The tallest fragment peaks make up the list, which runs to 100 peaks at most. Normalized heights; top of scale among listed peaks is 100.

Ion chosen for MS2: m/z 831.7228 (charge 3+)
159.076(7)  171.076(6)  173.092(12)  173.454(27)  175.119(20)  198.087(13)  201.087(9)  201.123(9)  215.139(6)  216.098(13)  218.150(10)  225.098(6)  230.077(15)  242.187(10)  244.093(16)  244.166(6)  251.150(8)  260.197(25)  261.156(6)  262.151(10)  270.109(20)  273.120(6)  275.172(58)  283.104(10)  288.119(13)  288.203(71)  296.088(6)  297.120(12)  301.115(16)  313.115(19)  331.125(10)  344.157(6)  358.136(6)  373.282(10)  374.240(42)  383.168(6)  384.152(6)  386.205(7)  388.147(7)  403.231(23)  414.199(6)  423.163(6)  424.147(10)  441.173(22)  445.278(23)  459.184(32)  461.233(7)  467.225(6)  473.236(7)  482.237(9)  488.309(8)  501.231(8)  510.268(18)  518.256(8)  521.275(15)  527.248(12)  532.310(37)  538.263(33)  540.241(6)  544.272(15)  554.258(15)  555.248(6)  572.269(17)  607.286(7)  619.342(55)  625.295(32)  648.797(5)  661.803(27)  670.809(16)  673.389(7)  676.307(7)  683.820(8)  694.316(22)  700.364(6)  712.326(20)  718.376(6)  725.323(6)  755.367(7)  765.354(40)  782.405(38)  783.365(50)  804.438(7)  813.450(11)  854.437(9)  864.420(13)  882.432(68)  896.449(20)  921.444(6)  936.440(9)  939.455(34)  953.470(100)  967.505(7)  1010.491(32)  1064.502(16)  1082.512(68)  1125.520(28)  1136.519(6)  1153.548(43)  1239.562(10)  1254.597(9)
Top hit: ASELHSSAVGADNTAEGNYSSAVGAK
Confidence in the match: confident
Molecular formula: C102H161N31O42; Theoretical neutral mass: 2492.1415 Da; Precursor mass error: +2.0 ppm; Explained intensity: 70%; Bonds covered: 22 of 25; Source protein: Hep/Hag repeat protein (HMPREF0397_2100, D5RFW5); Location: 88-113; Taxon: Fusobacterium nucleatum
Matched peaks: 953.470 = y10, 882.432 = b9, 1082.512 = y11, 275.172 = y3, 619.342 = y7, 783.365 = b8, 1153.548 = y12, 374.240 = y4, 765.354 = b8-H2O, 782.405 = y8, 532.310 = y6, 939.455 = b10, 538.263 = b5, 1010.491 = b11, 625.295 = b6, 1125.520 = b12, 661.803 = b14-H2O++, 445.278 = y5, 694.316 = b7-H2O, 712.326 = b7, 270.109 = b3-H2O, 896.449 = y9, 313.115 = int. DNT-H2O, 510.268 = a5, 670.809 = b14++, 244.093 = int. GAD, 301.115 = int. ADN, 1064.502 = y11-H2O, 554.258 = b12-H2O++, 230.077 = int. DN, 288.119 = b3, 864.420 = b9-H2O, 216.098 = int. NT, 198.087 = int. NT-H2O, 173.092 = int. TA, 1239.562 = b13, 331.125 = int. DNT, 218.150 = y2, 201.123 = y2-NH3, 1254.597 = y13, 936.440 = y10-NH3, 854.437 = a9, 201.087 = int. AE, 251.150 = int. LH, 607.286 = b6-H2O, 755.367 = a8, 159.076 = b2, 676.307 = y14-NH3++, 358.136 = int. GADN, 921.444 = b10-H2O, 1136.519 = y12-NH3, 225.098 = int. HS, 467.225 = int. SELH, 383.168 = int. HSSA

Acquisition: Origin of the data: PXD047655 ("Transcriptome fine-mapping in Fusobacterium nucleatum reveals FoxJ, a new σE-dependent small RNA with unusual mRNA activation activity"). The material is from Fusobacterium nucleatum subsp. nucleatum ATCC 23726. Sample details: strain: ATCC 23726; material: cells; genome: NZ_CP028109.1. Proteins were digested with trypsin. These are HCD spectra acquired on Orbitrap Fusion.